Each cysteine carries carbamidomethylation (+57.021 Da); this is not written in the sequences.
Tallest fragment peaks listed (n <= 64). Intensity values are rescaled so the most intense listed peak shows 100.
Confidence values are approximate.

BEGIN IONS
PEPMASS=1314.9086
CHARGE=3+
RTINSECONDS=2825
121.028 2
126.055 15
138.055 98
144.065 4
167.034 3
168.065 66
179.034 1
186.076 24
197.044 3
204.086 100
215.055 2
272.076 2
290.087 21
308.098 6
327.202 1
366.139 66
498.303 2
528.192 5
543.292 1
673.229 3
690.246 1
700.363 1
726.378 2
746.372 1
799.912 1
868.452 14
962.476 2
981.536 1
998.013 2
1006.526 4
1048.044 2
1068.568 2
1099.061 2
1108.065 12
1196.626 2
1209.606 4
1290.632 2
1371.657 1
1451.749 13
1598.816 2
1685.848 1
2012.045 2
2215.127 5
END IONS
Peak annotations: 138.055 -> oxonium HexNAc fragment, 144.065 -> oxonium HexNAc fragment, 168.065 -> oxonium HexNAc-2H2O, 186.076 -> oxonium HexNAc-H2O, 204.086 -> oxonium HexNAc, 290.087 -> oxonium NeuGc-H2O, 308.098 -> oxonium NeuGc, 327.202 -> b3, 366.139 -> oxonium HexHexNAc, 498.303 -> y4, 528.192 -> oxonium Hex2HexNAc, 543.292 -> b5-H2O, 700.363 -> y6, 726.378 -> y14 2+, 799.912 -> y15 2+, 868.452 -> y8, 981.536 -> y9, 1006.526 -> Y0 2+, 1068.568 -> y10, 1108.065 -> Y1 2+, 1196.626 -> y11, 1209.606 -> Y2 2+, 1290.632 -> Y3 2+, 1371.657 -> Y4 2+, 1451.749 -> y14, 1598.816 -> y15, 1685.848 -> y16, 2012.045 -> Y0, 2215.127 -> Y1
Suggested sequence: VN(+1929.67)LSFPSAQSLPASDTHLK at M+1
Probability correct: 0.90
Other contenders: none
Molecular formula: C162H261N29O83; Share of listed intensity explained: 92%; Bonds covered: 9 of 18; Protein match: Pregnancy zone protein (Pzp, Q61838); Residues: 567-585

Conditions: Derived from Mus musculus. The sample: material: blood plasma. Protease for the digest: trypsin. The technique used to fragment the peptides was HCD.